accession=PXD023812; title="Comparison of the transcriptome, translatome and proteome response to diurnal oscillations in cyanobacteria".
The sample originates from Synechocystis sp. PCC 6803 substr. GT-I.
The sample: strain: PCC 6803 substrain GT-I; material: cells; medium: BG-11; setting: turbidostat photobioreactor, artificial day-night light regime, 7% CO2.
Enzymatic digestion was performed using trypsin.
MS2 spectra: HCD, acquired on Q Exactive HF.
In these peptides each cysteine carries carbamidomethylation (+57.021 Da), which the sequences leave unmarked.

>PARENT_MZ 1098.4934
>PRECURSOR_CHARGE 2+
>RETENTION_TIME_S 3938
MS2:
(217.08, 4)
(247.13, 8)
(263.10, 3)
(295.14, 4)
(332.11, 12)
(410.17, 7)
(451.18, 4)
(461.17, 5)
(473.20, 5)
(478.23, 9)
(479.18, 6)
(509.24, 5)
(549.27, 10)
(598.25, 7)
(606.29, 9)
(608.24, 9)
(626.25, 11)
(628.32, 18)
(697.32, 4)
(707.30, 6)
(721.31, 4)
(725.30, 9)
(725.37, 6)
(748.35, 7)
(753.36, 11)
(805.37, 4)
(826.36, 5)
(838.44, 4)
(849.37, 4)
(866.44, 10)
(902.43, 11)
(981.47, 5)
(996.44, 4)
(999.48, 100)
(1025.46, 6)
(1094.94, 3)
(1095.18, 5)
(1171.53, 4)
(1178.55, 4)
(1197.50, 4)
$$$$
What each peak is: 999.48 -> y10, 332.11 -> b3, 626.25 -> b5, 902.43 -> y9, 549.27 -> PPGPEA internal, 608.24 -> b5-H2O, 478.23 -> PPGPE internal, 247.13 -> y2, 410.17 -> DFF internal, 748.35 -> y7, 598.25 -> a5, 479.18 -> b4, 1025.46 -> b9, 707.30 -> b6-H2O, 981.47 -> y10-H2O, 509.24 -> DFFV internal, 826.36 -> b7, 461.17 -> b4-H2O, 451.18 -> a4, 805.37 -> y8, 295.14 -> FF internal, 1171.53 -> y12, 1197.50 -> b11, 217.08 -> b2, 263.10 -> DF internal
Rank 1: SEDFFVTQAGDPPGPEAGFID 99%
PTMs: none; Chemical formula: C99H138N22O35; Matched intensity: 72%; Bond coverage: 11 of 20; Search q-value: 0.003; Cleavage: one end was not made by the enzyme